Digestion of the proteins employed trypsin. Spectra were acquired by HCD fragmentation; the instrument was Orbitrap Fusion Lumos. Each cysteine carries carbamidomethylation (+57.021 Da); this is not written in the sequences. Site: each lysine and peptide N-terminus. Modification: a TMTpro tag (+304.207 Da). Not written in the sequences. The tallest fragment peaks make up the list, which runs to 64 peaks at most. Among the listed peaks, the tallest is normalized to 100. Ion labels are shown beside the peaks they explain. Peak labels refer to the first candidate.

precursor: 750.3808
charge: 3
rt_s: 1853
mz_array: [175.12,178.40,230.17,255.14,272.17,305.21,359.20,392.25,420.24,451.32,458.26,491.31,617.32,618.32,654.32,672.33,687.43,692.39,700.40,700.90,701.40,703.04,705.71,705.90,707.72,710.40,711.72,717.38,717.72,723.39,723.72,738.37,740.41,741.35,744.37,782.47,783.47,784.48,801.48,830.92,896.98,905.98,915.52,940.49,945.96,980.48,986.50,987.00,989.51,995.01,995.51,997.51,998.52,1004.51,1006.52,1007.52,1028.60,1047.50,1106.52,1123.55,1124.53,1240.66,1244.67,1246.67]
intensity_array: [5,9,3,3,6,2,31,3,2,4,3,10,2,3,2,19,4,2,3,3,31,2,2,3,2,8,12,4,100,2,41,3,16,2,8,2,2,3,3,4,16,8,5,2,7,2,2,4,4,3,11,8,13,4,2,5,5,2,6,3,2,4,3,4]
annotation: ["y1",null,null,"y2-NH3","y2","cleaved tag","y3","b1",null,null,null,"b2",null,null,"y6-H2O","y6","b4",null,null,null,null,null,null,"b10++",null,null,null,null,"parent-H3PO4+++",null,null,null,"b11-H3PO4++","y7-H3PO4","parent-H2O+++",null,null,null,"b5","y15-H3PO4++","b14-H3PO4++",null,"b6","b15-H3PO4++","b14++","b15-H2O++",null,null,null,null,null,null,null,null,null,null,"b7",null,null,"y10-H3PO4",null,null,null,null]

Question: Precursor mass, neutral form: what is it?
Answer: That works out to 2248.121 Da: (m/z − 1.00728) × 3.

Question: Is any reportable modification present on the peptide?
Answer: Yes. Present: phosphorylation on S11.

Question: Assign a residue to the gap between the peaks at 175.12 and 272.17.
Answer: Delta = 97.05; match: proline (P) (residue mass 97.05).

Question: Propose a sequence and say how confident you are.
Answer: SVPVNNLPERS(+79.97)PTDSPR
How sure: confident, 99%

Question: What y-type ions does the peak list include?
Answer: y1, y2, y3 and y6.

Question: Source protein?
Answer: Centromere protein F (CENPF, P49454), residues 3069 to 3085.